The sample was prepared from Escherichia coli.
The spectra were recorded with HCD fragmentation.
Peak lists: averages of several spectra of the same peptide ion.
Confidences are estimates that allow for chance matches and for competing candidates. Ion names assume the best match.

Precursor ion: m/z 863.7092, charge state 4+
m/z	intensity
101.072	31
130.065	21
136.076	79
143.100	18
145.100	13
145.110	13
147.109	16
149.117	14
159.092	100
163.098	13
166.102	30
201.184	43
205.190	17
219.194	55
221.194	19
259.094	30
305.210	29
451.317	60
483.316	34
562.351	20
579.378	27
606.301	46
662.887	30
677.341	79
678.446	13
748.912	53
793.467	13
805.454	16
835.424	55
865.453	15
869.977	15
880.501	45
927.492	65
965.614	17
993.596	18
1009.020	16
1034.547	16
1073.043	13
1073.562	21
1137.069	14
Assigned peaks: 451.317 = y1 +K[+304.2054], 579.378 = y2 +Q, 678.446 = y3 +V, 793.467 = y4 +D, 880.501 = y5 +S, 993.596 = y6 +L, 965.614 = b3 +[+304.2054]-K[+304.2054]VE, 483.316 = b3++, 662.887 = b6++ +PFD, 748.912 = b8++ +GD, 805.454 = b9++ +L, 869.977 = b10++ +E, 927.492 = b11++ +D, 1009.020 = b12++ +Y, 1073.043 = b13++ +Q, 1137.069 = b14++ +Q, 562.351 = y2-NH3, 101.072 = immonium Q, 136.076 = immonium Y, 159.092 = immonium W, 305.210 = intact tag
Leading candidate: [+304.2054]-K[+304.2054]VEPFDGDLEDYQQWLSDVQK[+304.2054]
Est. probability: 99%
Modified residues: an iTRAQ 8-plex tag on the N-terminus, an iTRAQ 8-plex tag on K1 and an iTRAQ 8-plex tag on K21
Molecular formula: C135[13C]21H239N36[15N]3O48
Share of listed intensity explained: 57%
Bonds covered: 15 of 20
Protein: Probable ATP-binding protein YheS (yheS, P63389)
Position in protein: 504-524
Taxon: Escherichia coli
Order not shown by the fragments: K1-E3, P4-D6, G7-D8